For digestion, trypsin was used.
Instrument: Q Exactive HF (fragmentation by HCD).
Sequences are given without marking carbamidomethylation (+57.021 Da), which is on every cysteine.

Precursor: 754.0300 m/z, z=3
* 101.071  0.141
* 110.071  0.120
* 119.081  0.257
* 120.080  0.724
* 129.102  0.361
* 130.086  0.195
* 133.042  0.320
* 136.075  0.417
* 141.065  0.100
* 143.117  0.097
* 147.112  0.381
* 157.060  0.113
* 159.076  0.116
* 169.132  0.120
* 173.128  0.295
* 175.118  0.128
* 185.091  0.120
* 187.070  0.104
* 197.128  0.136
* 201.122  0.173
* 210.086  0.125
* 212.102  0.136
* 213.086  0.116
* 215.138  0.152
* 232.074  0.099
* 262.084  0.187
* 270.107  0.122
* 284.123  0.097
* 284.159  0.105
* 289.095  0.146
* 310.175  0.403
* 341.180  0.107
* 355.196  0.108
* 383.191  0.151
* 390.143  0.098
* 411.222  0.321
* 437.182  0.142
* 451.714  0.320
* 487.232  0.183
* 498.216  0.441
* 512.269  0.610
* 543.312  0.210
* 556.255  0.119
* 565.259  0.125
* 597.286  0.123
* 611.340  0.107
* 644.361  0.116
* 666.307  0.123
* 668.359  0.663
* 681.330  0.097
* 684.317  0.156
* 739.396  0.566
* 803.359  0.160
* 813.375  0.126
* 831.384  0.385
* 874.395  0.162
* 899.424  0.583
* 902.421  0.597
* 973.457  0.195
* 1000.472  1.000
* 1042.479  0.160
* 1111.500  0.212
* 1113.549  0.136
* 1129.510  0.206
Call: VPDGLDSFAASSITCAGVTTYK
Confidence in the match: 0.90
Next best: PVDGLDSFAASSITCAGVTTYK - 0.10
The peaks leave doubt about the order of one residue pair.
Modified residues: only the fixed ones | Chemical formula: C98H154N24O35S | Precursor mass error: -2.1 ppm | Bonds covered: 16 of 21 | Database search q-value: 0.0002 | Precursor neutral mass: 2259.068 Da
Explained peaks (top candidate):
* 101.071  0.141 "?"
* 110.071  0.120 "?"
* 119.081  0.257 "?"
* 120.080  0.724 "F immonium"
* 129.102  0.361 "y1-H2O"
* 130.086  0.195 "y1-NH3"
* 133.042  0.320 "C(cam) immonium"
* 136.075  0.417 "Y immonium"
* 141.065  0.100 "internal-AS-H2O"
* 143.117  0.097 "?"
* 147.112  0.381 "y1"
* 157.060  0.113 "?"
* 159.076  0.116 "internal-AS"
* 169.132  0.120 "a2"
* 173.128  0.295 "internal-SI-CO"
* 175.118  0.128 "?"
* 185.091  0.120 "internal-PD-CO"
* 187.070  0.104 "?"
* 197.128  0.136 "b2"
* 201.122  0.173 "internal-SI"
* 210.086  0.125 "?"
* 212.102  0.136 "?"
* 213.086  0.116 "internal-PD"
* 215.138  0.152 "internal-IT"
* 232.074  0.099 "internal-CA"
* 262.084  0.187 "internal-TC"
* 270.107  0.122 "internal-PDG"
* 284.123  0.097 "?"
* 284.159  0.105 "a3"
* 289.095  0.146 "internal-CAG"
* 310.175  0.403 "y2"
* 341.180  0.107 "?"
* 355.196  0.108 "?"
* 383.191  0.151 "internal-PDGL"
* 390.143  0.098 "internal-TCAG"
* 411.222  0.321 "y3"
* 437.182  0.142 "?"
* 451.714  0.320 "?"
* 487.232  0.183 "?"
* 498.216  0.441 "internal-PDGLD"
* 512.269  0.610 "y4"
* 543.312  0.210 "?"
* 556.255  0.119 "?"
* 565.259  0.125 "?"
* 597.286  0.123 "b6"
* 611.340  0.107 "y5"
* 644.361  0.116 "?"
* 666.307  0.123 "b7-H2O"
* 668.359  0.663 "y6"
* 681.330  0.097 "?"
* 684.317  0.156 "b7"
* 739.396  0.566 "y7"
* 803.359  0.160 "?"
* 813.375  0.126 "b8-H2O"
* 831.384  0.385 "b8"
* 874.395  0.162 "?"
* 899.424  0.583 "y8"
* 902.421  0.597 "b9"
* 973.457  0.195 "b10"
* 1000.472  1.000 "y9"
* 1042.479  0.160 "b11-H2O"
* 1111.500  0.212 "?"
* 1113.549  0.136 "y10"
* 1129.510  0.206 "b12-H2O"